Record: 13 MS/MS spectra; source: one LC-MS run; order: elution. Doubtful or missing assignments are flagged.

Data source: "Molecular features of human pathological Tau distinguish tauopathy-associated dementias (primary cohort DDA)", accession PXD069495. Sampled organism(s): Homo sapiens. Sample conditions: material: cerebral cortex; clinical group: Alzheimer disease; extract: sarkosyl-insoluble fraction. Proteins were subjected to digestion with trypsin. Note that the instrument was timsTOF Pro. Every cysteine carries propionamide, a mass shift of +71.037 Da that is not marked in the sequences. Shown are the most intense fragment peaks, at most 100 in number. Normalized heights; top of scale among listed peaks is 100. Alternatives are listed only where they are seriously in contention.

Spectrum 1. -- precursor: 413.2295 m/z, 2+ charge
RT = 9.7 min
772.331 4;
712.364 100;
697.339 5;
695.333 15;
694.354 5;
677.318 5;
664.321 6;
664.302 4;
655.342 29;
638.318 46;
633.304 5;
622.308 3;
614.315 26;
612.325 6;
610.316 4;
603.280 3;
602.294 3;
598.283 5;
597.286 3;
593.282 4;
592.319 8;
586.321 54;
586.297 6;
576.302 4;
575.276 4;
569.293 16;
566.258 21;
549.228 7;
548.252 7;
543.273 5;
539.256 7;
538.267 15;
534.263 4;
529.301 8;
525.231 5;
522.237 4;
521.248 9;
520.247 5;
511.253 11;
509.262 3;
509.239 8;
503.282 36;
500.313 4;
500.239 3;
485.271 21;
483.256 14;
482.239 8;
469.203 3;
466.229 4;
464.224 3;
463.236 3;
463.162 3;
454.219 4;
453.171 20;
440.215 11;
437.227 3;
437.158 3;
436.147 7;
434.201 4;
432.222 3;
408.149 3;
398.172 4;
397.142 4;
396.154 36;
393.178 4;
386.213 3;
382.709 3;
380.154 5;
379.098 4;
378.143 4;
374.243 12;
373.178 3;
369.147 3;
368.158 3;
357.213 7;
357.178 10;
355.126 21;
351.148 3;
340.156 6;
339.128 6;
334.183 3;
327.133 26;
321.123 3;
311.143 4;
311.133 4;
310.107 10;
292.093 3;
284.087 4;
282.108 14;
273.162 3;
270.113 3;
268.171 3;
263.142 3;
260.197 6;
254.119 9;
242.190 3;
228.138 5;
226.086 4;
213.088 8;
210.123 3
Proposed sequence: no peptide assigned

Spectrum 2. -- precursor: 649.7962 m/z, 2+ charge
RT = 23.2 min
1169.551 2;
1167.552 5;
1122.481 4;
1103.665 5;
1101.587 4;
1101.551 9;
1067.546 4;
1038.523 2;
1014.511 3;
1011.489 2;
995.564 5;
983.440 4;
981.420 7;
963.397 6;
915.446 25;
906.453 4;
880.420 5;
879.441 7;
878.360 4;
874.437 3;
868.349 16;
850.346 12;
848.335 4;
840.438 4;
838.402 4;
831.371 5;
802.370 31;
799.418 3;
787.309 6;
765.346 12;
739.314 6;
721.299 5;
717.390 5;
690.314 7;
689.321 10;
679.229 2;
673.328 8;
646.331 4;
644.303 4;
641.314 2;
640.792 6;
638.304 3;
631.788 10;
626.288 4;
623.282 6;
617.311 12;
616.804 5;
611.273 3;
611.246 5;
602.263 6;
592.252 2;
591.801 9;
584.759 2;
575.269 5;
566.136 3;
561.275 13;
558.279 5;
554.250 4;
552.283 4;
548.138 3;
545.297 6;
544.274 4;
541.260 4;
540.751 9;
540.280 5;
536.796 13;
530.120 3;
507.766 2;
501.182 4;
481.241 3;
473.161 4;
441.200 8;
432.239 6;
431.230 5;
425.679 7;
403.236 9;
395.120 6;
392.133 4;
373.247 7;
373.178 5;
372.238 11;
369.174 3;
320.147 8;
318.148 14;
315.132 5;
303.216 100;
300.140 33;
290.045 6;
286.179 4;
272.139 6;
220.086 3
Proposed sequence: no reliable match

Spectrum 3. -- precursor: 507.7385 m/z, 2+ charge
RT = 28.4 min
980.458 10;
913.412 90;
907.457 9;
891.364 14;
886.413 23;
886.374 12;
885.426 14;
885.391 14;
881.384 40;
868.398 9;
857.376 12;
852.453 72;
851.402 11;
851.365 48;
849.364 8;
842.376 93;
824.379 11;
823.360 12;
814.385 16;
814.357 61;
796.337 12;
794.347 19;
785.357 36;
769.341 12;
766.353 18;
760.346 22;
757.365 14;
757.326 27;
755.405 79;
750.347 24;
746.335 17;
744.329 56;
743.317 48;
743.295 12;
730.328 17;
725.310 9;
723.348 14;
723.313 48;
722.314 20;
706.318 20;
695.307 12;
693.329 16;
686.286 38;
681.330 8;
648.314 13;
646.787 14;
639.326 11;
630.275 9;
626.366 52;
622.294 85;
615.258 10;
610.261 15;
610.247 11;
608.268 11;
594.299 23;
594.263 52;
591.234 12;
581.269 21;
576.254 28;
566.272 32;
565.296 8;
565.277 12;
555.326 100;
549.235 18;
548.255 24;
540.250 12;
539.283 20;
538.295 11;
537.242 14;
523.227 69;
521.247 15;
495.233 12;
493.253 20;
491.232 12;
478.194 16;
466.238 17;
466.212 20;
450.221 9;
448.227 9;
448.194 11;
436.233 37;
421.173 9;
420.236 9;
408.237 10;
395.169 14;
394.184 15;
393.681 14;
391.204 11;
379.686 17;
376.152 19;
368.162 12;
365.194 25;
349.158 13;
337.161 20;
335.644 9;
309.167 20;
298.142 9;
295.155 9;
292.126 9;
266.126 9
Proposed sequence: no peptide assigned

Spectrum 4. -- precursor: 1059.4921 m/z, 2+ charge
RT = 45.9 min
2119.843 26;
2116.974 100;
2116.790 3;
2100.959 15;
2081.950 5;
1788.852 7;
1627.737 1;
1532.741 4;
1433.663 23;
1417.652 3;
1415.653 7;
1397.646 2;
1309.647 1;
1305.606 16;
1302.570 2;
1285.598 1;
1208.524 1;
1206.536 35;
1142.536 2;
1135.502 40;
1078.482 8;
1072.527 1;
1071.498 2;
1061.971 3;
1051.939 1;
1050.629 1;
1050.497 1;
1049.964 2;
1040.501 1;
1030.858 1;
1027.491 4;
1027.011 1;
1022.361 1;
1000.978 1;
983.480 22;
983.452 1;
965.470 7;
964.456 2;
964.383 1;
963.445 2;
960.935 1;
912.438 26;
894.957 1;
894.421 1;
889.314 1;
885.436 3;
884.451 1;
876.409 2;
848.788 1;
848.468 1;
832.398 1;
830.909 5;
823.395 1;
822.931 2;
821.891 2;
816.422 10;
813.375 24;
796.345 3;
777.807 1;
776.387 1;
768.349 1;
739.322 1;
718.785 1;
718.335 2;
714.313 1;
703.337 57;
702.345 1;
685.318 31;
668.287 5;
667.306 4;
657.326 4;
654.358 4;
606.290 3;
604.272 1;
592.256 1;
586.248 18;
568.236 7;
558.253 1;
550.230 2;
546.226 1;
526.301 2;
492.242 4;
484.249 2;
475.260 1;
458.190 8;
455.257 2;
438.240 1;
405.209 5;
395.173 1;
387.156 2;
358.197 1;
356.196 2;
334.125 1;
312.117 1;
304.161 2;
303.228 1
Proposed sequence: no peptide assigned

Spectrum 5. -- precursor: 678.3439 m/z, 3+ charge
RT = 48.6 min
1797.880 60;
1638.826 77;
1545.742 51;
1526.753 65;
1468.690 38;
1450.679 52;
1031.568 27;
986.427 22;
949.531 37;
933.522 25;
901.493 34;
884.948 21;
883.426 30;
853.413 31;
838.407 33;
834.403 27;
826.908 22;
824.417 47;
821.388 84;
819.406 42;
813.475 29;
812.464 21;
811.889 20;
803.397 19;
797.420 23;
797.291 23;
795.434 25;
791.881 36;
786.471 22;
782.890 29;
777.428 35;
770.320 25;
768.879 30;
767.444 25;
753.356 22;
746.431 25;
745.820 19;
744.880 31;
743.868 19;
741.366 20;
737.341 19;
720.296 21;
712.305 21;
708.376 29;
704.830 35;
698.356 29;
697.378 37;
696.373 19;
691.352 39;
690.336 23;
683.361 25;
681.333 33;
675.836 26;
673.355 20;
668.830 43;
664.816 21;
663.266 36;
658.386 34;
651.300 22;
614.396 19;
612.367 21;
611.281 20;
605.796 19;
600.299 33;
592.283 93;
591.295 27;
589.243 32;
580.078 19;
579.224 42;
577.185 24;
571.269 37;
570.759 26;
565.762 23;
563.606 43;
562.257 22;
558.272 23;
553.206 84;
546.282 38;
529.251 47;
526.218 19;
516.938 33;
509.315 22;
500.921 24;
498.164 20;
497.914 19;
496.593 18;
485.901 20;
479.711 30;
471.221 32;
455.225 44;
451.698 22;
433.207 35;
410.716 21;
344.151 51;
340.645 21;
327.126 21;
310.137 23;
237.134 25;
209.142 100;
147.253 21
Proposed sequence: not identified

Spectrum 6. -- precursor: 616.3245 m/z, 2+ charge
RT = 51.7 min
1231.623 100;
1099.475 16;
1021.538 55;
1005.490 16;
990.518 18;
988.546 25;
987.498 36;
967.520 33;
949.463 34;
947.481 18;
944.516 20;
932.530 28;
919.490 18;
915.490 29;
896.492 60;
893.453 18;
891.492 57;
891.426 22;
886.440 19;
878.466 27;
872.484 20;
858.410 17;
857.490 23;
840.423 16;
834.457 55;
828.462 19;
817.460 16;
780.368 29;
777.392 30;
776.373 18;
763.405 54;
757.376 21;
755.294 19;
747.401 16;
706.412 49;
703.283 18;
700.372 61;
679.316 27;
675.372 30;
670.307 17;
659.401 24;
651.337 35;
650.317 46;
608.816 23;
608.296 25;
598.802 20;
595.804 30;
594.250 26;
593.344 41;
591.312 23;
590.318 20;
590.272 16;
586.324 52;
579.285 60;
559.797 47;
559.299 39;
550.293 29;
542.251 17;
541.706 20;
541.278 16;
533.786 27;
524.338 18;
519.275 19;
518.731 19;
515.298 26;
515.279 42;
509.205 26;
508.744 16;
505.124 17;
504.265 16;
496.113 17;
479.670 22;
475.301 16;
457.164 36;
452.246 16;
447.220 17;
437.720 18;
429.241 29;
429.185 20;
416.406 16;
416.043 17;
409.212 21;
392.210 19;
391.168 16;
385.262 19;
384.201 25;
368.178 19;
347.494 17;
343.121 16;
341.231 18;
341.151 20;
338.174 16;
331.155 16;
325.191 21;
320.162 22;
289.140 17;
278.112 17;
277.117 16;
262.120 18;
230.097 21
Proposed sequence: NPEGQLGFELK (70%)
Assignments: 1231.623 = precursor; 891.492 = y8; 706.412 = y6; 559.797 = y10(2+) 13C; 559.299 = y10(2+); 550.293 = y10-H2O(2+); 509.205 = b5-NH3; 519.275 = y4-NH3

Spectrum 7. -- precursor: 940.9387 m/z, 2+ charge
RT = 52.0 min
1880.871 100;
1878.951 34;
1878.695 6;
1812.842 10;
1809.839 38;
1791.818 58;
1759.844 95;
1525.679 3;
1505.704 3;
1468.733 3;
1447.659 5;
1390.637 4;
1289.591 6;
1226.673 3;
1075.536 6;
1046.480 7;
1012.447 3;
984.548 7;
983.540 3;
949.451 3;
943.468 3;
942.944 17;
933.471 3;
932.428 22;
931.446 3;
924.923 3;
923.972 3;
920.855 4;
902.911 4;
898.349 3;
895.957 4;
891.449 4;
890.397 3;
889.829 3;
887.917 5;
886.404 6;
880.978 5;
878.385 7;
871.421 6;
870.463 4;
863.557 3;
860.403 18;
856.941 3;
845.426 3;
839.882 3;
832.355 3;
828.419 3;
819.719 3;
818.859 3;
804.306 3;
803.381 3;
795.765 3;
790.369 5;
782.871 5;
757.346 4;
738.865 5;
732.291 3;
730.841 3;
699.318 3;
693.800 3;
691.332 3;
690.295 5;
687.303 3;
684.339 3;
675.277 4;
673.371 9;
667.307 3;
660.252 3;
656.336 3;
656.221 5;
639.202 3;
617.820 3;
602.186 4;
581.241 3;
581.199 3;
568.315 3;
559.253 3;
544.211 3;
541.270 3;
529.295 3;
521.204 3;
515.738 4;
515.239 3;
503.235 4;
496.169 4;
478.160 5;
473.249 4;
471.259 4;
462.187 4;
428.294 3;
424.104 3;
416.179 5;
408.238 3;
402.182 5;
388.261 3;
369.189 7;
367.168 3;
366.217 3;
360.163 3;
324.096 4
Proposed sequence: no reliable match

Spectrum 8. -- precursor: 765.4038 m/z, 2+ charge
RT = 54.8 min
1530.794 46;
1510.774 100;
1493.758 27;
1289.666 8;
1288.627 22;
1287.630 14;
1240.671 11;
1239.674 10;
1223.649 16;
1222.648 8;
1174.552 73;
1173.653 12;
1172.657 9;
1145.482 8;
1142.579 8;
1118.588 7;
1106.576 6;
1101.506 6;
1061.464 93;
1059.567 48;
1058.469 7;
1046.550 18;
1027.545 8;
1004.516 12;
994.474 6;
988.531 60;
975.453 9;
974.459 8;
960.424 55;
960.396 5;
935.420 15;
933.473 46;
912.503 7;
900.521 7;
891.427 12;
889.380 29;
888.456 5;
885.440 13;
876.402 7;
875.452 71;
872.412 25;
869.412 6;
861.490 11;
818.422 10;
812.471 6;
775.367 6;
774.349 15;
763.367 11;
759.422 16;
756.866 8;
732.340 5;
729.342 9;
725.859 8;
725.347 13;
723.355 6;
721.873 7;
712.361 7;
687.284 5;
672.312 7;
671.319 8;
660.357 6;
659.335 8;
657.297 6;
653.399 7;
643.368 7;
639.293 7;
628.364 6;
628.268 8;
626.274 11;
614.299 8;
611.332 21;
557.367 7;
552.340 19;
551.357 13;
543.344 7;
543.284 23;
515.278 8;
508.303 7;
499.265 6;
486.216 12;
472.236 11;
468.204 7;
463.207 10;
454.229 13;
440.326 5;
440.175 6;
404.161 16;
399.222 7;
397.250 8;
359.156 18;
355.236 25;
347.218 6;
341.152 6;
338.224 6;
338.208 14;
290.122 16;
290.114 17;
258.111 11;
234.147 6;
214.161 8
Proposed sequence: no reliable match

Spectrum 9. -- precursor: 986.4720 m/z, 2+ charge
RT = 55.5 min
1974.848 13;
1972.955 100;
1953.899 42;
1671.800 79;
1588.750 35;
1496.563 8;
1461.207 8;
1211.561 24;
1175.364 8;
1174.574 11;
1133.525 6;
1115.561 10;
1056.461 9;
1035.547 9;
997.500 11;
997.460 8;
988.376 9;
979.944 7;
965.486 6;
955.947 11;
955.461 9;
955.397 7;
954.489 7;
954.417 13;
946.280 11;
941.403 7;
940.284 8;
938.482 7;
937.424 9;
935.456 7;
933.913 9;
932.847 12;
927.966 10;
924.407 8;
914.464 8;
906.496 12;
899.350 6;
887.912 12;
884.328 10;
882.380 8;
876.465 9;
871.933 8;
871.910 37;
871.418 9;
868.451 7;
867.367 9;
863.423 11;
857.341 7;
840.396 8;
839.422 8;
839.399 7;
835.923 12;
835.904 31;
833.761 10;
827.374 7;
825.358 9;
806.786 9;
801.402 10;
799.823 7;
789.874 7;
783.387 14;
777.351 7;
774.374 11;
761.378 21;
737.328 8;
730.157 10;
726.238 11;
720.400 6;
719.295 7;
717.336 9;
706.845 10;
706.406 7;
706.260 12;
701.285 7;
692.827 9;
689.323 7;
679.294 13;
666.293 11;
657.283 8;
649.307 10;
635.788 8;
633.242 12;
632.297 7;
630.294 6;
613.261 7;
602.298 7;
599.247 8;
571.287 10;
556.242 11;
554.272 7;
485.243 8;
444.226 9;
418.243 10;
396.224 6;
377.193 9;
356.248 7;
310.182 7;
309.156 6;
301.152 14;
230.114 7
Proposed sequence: unknown

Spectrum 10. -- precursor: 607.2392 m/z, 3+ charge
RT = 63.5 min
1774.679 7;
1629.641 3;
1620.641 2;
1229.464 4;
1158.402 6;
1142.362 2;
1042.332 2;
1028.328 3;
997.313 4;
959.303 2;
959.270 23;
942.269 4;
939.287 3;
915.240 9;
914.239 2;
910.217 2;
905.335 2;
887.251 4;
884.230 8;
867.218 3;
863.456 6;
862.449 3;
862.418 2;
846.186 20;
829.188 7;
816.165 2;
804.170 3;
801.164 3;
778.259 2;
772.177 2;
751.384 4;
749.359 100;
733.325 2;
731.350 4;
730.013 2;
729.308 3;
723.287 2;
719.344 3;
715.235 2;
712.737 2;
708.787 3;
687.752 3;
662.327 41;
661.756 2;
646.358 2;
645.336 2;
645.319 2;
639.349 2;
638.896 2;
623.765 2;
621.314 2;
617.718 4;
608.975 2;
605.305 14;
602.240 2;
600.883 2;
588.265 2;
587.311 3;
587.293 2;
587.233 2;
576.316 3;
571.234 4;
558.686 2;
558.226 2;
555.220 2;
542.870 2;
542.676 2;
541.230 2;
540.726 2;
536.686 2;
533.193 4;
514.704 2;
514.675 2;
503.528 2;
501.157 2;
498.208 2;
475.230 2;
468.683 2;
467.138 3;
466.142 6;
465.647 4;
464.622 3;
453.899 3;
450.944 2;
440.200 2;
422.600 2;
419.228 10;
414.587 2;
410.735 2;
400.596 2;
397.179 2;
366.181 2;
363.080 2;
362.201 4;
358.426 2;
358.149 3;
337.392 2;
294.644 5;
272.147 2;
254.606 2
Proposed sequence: not identified

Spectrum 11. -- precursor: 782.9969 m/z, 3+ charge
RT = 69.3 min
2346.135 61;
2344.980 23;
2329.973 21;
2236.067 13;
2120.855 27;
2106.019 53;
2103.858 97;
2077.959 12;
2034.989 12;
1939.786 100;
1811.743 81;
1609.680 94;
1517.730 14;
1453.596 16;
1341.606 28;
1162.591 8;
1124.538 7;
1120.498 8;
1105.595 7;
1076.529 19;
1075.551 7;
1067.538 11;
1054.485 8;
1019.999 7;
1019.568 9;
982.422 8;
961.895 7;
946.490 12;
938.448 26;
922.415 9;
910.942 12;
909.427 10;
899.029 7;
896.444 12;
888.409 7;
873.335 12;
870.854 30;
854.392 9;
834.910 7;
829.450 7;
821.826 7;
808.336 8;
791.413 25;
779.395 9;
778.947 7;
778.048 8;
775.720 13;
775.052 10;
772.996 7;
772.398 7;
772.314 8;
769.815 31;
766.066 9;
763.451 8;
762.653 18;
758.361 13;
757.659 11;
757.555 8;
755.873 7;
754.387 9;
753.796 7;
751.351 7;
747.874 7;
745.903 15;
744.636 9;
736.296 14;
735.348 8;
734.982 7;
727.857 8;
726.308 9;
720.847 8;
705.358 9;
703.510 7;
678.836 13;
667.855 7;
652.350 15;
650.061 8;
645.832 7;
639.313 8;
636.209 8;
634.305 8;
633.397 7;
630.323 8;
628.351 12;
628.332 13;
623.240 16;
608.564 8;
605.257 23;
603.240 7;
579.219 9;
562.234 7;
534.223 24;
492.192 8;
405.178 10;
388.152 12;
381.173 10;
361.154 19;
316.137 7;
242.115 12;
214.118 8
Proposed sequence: none found

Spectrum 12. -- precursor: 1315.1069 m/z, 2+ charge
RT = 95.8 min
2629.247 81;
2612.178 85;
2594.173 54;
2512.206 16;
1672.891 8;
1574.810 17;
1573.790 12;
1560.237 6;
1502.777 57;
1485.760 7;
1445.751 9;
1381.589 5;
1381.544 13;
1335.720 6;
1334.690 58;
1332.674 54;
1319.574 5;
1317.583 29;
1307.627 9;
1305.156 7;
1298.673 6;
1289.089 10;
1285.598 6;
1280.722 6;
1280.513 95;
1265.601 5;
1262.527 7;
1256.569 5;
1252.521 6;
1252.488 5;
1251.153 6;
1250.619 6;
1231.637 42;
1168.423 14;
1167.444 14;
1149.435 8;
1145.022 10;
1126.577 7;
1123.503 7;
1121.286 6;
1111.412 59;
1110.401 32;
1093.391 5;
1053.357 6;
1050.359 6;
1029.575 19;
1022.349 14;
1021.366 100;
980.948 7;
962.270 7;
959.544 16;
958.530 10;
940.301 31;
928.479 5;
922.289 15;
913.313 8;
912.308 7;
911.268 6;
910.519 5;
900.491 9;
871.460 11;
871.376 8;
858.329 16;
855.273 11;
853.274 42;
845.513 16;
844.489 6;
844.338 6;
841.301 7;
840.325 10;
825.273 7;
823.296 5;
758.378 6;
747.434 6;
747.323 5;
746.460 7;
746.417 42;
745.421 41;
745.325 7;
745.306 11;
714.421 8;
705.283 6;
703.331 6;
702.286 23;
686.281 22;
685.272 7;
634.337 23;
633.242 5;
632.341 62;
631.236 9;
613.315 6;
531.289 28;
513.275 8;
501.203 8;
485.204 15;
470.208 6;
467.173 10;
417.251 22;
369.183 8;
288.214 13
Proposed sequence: not identified

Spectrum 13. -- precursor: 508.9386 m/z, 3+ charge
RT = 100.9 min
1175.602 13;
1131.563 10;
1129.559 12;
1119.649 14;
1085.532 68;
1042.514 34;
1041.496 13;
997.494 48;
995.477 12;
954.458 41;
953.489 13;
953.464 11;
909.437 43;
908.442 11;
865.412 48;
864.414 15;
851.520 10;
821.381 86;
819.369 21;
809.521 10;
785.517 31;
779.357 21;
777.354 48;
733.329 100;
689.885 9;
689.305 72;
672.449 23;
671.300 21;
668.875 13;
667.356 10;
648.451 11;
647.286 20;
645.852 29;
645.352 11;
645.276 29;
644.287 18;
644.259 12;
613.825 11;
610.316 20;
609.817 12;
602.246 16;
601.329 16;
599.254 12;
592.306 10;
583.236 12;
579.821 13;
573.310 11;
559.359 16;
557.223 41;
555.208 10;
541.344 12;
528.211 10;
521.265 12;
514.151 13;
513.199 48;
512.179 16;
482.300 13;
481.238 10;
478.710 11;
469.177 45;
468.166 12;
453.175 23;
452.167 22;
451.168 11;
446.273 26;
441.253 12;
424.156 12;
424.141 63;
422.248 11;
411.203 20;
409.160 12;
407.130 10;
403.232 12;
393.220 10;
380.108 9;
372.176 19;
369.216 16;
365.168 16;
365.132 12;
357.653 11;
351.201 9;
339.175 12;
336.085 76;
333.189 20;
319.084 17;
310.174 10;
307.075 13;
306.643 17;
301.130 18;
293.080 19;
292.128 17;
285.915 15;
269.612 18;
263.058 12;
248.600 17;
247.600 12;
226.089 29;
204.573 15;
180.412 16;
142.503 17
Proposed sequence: not identified